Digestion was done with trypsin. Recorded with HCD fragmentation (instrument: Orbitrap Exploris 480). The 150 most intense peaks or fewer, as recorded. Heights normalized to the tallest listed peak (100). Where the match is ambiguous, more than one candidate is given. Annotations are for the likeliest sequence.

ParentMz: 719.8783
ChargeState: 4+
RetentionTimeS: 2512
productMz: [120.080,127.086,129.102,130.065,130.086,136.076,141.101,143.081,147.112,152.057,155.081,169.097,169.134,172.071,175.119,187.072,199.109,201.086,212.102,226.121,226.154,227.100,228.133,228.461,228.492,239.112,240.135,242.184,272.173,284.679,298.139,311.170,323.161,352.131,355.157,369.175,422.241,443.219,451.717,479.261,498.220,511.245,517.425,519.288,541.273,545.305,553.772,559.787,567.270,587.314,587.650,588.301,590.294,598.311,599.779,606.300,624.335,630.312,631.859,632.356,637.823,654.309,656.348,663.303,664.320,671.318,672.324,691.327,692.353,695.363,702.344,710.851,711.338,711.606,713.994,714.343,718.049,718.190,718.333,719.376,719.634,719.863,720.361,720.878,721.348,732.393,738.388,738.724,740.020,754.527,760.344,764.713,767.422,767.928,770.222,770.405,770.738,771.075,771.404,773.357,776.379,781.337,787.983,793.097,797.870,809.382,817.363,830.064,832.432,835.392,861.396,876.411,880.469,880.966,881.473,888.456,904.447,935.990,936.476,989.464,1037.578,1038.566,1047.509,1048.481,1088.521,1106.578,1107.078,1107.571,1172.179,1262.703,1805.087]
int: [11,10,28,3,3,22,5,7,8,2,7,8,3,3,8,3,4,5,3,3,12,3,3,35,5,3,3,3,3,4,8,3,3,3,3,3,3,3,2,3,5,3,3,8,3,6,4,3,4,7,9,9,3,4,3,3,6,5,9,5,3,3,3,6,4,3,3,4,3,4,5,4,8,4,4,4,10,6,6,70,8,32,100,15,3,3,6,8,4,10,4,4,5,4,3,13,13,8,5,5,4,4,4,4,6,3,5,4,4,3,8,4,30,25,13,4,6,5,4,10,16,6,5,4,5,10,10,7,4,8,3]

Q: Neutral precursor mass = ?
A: 2875.484 Da [(m/z − 1.00728) × 4].

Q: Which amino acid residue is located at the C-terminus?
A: The residue is arginine (R).

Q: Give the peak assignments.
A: 143.081 b2, 175.119 y1, 212.102 internal-PGG, 228.133 internal-GGI, 240.135 internal-AAP, 272.173 y2, 284.679 y5++, 298.139 internal-PAE, 311.170 b4, 355.157 internal-QPE, 369.175 internal-APAE, 422.241 internal-PPGGI, 498.220 internal-PEAAE, 511.245 b6, 519.288 y10++, 587.314 y17+++, 587.650 y17+++ isotope, 624.335 internal-PKPTAE, 631.859 y12++, 632.356 y12++ isotope, 767.422 y15++, 767.928 y15++ isotope, 770.405 y23+++, 770.738 y23+++ isotope, 771.075 y23+++ 2nd isotope, 771.404 y23+++ 3rd isotope, 832.432 y25+++, 876.411 b11, 880.469 y17++, 880.966 y17++ isotope, 881.473 y17++ 2nd isotope, 888.456 y27+++, 935.990 y18-NH3++, 1037.578 y10, 1106.578 y22++, 1107.078 y22++ isotope, 1107.571 y22++ 2nd isotope, 1262.703 y12

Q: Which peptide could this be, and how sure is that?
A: AAAPAEGPPGGIQPEAAEPKPTAEAPKAPR (confidence 99%)

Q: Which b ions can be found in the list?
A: b2, b4, b6 and b11.

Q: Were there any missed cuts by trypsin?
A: Missed sites: 1, after K27.

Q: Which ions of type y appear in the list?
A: y1, y2, y5, y10, y12, y15, y17, y22, y23, y25 and y27.

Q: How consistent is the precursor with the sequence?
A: The error is +0.4 ppm, given a calculated m/z of 719.8780.